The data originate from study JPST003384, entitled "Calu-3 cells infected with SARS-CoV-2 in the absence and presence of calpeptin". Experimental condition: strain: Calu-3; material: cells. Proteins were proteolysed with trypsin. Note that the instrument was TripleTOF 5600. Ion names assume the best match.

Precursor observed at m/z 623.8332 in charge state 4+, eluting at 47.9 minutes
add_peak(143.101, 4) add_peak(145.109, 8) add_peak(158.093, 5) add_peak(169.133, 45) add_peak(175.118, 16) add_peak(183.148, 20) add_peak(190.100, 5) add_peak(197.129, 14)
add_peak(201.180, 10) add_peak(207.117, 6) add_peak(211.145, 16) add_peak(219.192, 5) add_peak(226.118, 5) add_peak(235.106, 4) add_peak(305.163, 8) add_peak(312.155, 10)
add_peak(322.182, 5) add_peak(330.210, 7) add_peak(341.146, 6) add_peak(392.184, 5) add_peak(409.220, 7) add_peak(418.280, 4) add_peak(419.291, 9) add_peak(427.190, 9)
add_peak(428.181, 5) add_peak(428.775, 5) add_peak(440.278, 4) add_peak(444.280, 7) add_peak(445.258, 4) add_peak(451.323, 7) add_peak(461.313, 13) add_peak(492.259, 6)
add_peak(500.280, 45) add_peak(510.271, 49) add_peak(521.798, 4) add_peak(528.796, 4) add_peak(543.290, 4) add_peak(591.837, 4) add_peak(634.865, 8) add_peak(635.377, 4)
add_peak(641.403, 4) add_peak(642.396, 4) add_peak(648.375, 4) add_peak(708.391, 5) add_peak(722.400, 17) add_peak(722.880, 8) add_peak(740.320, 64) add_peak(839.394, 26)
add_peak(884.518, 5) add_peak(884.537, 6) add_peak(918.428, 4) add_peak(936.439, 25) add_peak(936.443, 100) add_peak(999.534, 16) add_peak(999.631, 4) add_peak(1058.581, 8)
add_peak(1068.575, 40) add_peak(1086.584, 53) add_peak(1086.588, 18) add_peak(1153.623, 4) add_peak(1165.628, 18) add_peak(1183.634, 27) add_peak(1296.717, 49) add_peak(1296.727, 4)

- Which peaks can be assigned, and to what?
  y1-NH3 = 158.093, internal-PV-CO = 169.133, y1 = 175.118, internal-PI-CO = 183.148, internal-PV = 197.129, internal-PI = 211.145, internal-PQ = 226.118, internal-SF = 235.106, y2-NH3 = 305.163, internal-PVD = 312.155, y2 = 322.182, b3(2+) = 330.210, internal-PQD = 341.146, y3 = 409.220, b1 = 461.313, y4-H2O = 492.259, b6(2+) = 500.280, y4 = 510.271, b3-H2O = 641.403, b3-NH3 = 642.396, b10(2+) = 722.400, y6 = 740.320, y7 = 839.394, b5 = 884.518, y8-H2O = 918.428, y8 = 936.443, a7 = 1058.581, b7-H2O = 1068.575, b7 = 1086.584, b8-H2O = 1165.628, b8 = 1183.634, b9 = 1296.717

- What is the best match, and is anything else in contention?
  (+304.21)-RPTPQDSPIFLPVDDTSFR
Conf.: 99%
Could also be: n/a

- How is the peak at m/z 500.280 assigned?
  The m/z 500.280 peak is b6(2+), meaning the first 6 residues (RPTPQD), charge 2+.

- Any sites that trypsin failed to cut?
  None were missed.